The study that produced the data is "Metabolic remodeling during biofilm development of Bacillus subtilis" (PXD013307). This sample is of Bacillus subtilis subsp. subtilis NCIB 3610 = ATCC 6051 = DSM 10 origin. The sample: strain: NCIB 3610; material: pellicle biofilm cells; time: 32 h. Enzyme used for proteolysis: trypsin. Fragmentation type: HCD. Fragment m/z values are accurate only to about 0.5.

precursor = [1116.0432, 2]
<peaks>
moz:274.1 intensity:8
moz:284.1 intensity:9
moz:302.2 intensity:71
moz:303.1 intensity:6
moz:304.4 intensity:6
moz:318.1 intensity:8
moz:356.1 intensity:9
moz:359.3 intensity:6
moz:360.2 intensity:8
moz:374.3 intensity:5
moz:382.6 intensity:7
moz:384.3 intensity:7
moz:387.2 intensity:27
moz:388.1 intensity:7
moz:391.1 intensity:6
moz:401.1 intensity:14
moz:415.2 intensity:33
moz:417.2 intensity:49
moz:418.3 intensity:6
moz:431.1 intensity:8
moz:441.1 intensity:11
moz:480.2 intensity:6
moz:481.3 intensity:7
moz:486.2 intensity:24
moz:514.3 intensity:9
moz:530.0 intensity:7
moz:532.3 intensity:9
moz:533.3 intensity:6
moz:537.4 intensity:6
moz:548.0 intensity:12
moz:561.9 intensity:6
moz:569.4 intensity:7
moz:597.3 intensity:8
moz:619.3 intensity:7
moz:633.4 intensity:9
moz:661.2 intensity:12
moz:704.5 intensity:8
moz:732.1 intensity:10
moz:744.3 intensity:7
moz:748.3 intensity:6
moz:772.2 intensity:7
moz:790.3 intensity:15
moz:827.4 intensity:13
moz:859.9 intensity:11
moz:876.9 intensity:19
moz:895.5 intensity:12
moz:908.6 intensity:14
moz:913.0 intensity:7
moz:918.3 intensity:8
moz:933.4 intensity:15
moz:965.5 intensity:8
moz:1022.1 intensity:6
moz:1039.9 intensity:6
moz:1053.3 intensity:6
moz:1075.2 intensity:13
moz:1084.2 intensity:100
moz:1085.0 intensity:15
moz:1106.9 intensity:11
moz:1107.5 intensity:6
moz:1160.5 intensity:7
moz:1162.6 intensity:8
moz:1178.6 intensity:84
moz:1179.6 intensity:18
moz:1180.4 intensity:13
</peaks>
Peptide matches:
#1 MGLLVM[+15.9949]AYGTPYKEEDIER (99%)
Molecular formula: C98H155N23O32S2
Calculated mass: 2230.0650 Da
Matched intensity: 51%
Bond coverage: 11 of 18
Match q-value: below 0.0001
Protein: Coproporphyrin III ferrochelatase (cpfC, P32396)
Protein's organism: Bacillus subtilis
Order not shown by the fragments: M1-G2, M6-A7, G9-T10, P11-Y12, I17-R19
Peak identities: y9 = 1178.6, b3 = 302.2, y3 = 417.2, b4 = 415.2, a4 = 387.2, a5 = 486.2, y9 13C = 1179.6, y6 = 790.3, b8 = 895.5, y5 or b6 = 661.2, precursor-H2O²⁺ = 1106.9, b7 = 732.1, b3-H2O = 284.1, y4 = 532.3, b5 = 514.3, a6 = 633.4, a3 = 274.1, y16²⁺ = 965.5, a7 = 704.5, y7 = 918.3, y9-H2O = 1160.5, y3 13C = 418.3, y17²⁺ = 1022.1, b10 = 1053.3